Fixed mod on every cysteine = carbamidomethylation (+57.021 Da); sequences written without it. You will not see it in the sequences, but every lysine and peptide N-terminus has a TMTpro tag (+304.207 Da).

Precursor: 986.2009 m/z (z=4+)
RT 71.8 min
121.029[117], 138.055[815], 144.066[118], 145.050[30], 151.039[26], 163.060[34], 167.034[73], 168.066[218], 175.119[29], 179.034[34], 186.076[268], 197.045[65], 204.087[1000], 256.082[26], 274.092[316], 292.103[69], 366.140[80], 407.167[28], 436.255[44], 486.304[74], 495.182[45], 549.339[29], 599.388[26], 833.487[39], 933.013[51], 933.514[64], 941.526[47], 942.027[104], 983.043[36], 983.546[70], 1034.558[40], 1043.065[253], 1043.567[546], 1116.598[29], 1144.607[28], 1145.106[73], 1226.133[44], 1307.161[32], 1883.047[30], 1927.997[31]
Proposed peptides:
* MIEN[+2059.7349]GSLSFLPTLR (90%)
Mods: an N-glycan of composition HexNAc4Hex5Fuc1NeuAc1 on N4 | Error: +1.0 ppm | Cleavages seen: 6 of 13 | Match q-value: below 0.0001 | Protein: Biglycan (BGN, P21810) | Protein positions: 267-280 | Protein's organism: Homo sapiens | Neutral mass: 3940.774 Da | Residues the ladder does not order: E3-L7, S8-F9, P11-L13
Identified fragments:
175.119	y1 +R
486.304	y4 +PTL
599.388	y5 +L
833.487	y7 +SF
436.255	b1 +M
549.339	b2 +I
138.055	oxonium HexNAc fragment
144.066	oxonium HexNAc fragment
168.066	oxonium HexNAc-2H2O
186.076	oxonium HexNAc-H2O
204.087	oxonium HexNAc
274.092	oxonium NeuAc-H2O
292.103	oxonium NeuAc
366.140	oxonium HexHexNAc
941.526	Y0^2
1043.065	Y1^2
1144.607	Y2^2
942.027	Y0^2 iso1
1043.567	Y1^2 iso1
1145.106	Y2^2 iso1

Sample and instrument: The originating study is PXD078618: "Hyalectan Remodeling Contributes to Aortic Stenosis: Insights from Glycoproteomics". Source organism: Homo sapiens. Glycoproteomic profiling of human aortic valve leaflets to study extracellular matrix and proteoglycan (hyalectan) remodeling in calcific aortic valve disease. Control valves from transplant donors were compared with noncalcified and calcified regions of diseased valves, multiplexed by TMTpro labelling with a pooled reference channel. Sample conditions: material: aortic valve leaflet; extract: guanidine HCl extract, glycopeptide enriched (HILIC-Z); multiplexed groups: control valve, noncalcified and calcified regions of diseased valve, pooled reference. Proteins were subjected to digestion with trypsin. Instrument used: Orbitrap Ascend. Fragmentation used: HCD.